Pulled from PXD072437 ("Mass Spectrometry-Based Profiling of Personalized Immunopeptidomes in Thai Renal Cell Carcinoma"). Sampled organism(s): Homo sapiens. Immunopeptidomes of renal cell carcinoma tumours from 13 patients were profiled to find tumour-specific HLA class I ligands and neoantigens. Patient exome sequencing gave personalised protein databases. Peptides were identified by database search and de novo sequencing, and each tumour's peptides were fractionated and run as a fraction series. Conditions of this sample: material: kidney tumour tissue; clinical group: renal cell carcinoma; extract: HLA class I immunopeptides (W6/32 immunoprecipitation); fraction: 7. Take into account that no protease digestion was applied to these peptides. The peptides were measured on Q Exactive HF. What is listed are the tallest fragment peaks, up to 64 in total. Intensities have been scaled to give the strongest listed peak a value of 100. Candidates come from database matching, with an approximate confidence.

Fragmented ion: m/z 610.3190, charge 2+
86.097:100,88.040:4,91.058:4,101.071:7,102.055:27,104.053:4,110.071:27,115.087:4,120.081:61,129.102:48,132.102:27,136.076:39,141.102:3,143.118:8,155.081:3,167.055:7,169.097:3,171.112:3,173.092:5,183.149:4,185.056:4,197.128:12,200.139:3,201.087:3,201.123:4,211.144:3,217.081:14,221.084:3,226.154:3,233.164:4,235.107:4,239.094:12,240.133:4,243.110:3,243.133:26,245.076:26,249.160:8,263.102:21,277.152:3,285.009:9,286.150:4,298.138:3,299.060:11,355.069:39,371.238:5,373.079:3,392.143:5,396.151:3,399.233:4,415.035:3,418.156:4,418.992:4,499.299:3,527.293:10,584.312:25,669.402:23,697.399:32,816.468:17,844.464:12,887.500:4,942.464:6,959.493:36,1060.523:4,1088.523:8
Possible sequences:
  REIQGLFDEL	0.99
Modifications: none | Chemical formula: C54H86N14O18 | Theoretical neutral mass: 1218.6245 Da | Error: -0.8 ppm | Bonds covered: 8 of 9 | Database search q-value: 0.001 | From protein: Mitogen-activated protein kinase kinase kinase 11 (MAP3K11, Q16584) | Location: 401-410 | Protein's organism: Homo sapiens
Marked peaks:
86.097,imm(L/I)
120.081,imm(F)
959.493,b8
697.399,b6
102.055,imm(E)
132.102,y1
243.133,y2-H2O
245.076,DE internal
584.312,b5
669.402,a6
263.102,FD internal
816.468,a7
217.081,DE-CO internal
844.464,b7
527.293,b4
143.118,GL-CO internal
1088.523,b9
101.071,imm(Q)
942.464,b8-NH3
392.143,FDE internal
371.238,a3
235.107,FD-CO internal
399.233,b3
88.040,imm(D)
286.150,b2
171.112,GL internal
499.299,a4